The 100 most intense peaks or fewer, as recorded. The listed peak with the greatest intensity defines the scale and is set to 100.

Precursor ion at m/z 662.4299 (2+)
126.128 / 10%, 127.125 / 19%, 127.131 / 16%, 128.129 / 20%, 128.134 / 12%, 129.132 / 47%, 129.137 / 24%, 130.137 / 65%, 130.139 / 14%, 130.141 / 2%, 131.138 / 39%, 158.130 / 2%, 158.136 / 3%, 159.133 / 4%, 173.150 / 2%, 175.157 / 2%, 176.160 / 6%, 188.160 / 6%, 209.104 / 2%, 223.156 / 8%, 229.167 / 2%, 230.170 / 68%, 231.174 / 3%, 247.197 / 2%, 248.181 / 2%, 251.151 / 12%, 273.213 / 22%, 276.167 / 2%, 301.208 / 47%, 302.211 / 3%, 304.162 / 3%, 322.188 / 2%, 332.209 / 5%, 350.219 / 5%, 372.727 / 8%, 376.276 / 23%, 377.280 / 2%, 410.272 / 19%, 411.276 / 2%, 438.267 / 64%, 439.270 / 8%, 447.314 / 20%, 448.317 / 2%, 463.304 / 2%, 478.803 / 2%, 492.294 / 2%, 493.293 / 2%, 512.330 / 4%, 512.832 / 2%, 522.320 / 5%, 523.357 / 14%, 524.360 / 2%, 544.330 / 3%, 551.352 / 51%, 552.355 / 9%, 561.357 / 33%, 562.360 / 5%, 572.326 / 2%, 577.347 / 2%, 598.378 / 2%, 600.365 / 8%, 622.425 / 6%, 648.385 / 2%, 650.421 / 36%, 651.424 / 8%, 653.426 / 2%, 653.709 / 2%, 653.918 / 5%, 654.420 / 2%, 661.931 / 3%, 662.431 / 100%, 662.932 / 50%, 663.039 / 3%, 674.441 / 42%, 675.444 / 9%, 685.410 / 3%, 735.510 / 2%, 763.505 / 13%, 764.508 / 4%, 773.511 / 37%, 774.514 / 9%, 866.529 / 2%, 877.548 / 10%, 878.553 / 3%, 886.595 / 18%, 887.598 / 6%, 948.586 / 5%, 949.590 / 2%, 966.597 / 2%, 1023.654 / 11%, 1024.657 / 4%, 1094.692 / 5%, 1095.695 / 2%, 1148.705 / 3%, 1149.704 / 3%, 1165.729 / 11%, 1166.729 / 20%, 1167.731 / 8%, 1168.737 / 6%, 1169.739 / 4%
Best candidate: (+229.16)-AHLVLNAK(+229.16)
Estimated probability: 0.99
Formula: C55[13C]8H108N14[15N]2O14
Explained intensity: 88%
Bond coverage: 7 of 7
Protein's organism: Drosophila melanogaster
Observed mass: 1322.845 Da
Order taken from the database: none
Peaks accounted for:
- tag reporter, 126.128
- tag reporter, 127.125
- tag reporter, 127.131
- tag reporter, 128.129
- tag reporter, 128.134
- tag reporter, 129.132
- tag reporter, 129.137
- tag reporter, 130.137
- tag reporter, 130.139
- tag reporter, 130.141
- tag reporter, 131.138
- internal-HL-28, 223.156
- cleaved tag, 230.170
- cleaved tag iso1, 231.174
- internal-HL, 251.151
- a1, 273.213
- b1, 301.208
- b1 iso1, 302.211
- internal-HLV, 350.219
- y1, 376.276
- y1 iso1, 377.280
- a2, 410.272
- a2 iso1, 411.276
- b2, 438.267
- b2 iso1, 439.270
- y2, 447.314
- y2 iso1, 448.317
- internal-HLVL, 463.304
- y7^2, 512.330
- y7^2 iso1, 512.832
- a3, 523.357
- a3 iso1, 524.360
- y3-17, 544.330
- b3, 551.352
- b3 iso1, 552.355
- y3, 561.357
- y3 iso1, 562.360
- a4, 622.425
- b4, 650.421
- b4 iso1, 651.424
- prec-18^2, 653.426
- prec-17^2, 653.918
- prec-17^2 iso1, 654.420
- prec^2, 662.431
- prec^2 iso1, 662.932
- y4, 674.441
- y4 iso1, 675.444
- a5, 735.510
- b5, 763.505
- b5 iso1, 764.508
- y5, 773.511
- y5 iso1, 774.514
- b6, 877.548
- b6 iso1, 878.553
- y6, 886.595
- y6 iso1, 887.598
- b7, 948.586
- b7 iso1, 949.590
- y7, 1023.654
- y7 iso1, 1024.657

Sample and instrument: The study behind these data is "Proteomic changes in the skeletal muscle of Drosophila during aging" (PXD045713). The sample under study is from Drosophila melanogaster. Peptides were produced with trypsin as the protease. MS instrument: Orbitrap Fusion | fragmentation: HCD.